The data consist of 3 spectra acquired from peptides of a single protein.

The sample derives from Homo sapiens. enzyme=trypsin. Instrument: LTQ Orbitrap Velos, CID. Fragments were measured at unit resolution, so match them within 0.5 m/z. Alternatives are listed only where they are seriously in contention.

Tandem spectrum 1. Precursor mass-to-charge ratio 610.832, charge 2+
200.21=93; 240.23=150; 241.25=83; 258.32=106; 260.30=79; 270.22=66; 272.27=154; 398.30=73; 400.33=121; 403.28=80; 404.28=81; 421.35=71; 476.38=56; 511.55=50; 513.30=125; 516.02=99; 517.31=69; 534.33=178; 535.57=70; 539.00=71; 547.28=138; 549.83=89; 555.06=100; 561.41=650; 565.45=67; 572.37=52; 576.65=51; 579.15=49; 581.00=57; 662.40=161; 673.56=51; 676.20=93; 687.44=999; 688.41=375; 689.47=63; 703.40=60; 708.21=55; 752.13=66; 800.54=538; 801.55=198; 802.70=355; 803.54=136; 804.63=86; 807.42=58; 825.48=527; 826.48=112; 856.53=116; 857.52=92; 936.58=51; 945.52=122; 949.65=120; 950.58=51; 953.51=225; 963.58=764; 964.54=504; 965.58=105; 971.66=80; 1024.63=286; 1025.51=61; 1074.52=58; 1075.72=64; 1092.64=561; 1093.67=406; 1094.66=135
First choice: KEYLSSLQPR [0.99]
Labelled peaks: b2-18 240.23, b2 258.32, y2 272.27, y3 400.33, b3-18 403.28, b3-17 404.28, b3 421.35, y4 513.30, b4-17 517.31, b4 534.33, y6 687.44, y6 13C 688.41, y7 800.54, y7 13C 801.55, y8-18 945.52, b8 949.65, b8 13C 950.58, y8 963.58, y8 13C 964.54, y9-17 1075.72, y9 1092.64, y9 13C 1093.67

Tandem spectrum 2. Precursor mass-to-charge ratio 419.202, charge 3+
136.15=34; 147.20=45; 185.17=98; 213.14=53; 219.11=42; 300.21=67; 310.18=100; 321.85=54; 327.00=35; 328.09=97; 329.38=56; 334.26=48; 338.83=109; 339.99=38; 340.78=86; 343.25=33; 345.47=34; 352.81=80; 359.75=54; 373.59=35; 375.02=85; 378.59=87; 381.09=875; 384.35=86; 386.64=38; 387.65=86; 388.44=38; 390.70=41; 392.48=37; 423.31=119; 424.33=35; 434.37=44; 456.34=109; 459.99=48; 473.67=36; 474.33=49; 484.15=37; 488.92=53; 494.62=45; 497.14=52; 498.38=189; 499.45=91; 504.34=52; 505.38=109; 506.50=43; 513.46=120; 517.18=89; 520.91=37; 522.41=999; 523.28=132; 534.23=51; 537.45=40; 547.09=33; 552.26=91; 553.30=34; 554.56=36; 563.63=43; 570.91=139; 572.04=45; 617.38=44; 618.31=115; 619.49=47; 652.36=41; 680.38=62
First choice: DPGRDYELYK [0.99]
Labelled peaks: imm Y 136.15, y1 147.20, a2 185.17, b2 213.14, y2 310.18, b6^2 352.81, y9^3 381.09, y3 423.31, y3 13C 424.33, y8-18^2 513.46, y8^2 522.41, y4 552.26, y4 13C 553.30, y9^2 570.91

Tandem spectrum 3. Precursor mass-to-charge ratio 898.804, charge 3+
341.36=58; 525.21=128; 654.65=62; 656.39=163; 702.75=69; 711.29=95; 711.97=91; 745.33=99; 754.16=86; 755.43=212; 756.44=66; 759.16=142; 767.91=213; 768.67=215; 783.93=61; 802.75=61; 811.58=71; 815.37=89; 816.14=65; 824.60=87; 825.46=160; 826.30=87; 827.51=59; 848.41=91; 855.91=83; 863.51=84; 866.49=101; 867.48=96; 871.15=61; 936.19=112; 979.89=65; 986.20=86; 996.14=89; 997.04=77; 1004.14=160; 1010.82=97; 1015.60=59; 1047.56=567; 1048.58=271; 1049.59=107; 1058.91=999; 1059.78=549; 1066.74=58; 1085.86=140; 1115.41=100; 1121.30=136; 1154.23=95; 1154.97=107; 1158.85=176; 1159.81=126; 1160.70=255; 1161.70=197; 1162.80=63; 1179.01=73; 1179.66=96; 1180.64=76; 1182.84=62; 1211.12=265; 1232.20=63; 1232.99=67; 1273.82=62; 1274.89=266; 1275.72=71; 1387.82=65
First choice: (pyro)-QKVDAYHLQLQNLLYEVMHLQK [0.99]
Labelled peaks: b5 or y4 525.21, b11^2 654.65, y5 656.39, b12^2 711.29, y6 755.43, y6 13C 756.44, b13^2 767.91, y13^2 or b14-18^2 815.37, b14^2 824.60, b7 825.46, b7 13C 826.30, y7-18 866.49, y16^2 1004.14, y8 1047.56, b9 1066.74, y17^2 or b18^2 1085.86, y18^2 1121.30, b19^2 1154.23, y9 1160.70, y9 13C 1161.70, b10 1179.66, b10 13C 1180.64, b20^2 1211.12, y10 1273.82, b21^2 1274.89, y11 1387.82

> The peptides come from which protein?
THO complex subunit 5 (THOC5, Q13769).

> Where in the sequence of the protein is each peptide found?
DPGRDYELYK (47-56), QKVDAYHLQLQNLLYEVMHLQK (121-142), KEYLSSLQPR (223-232).

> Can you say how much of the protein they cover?
42 of 683 amino acid residues (6%).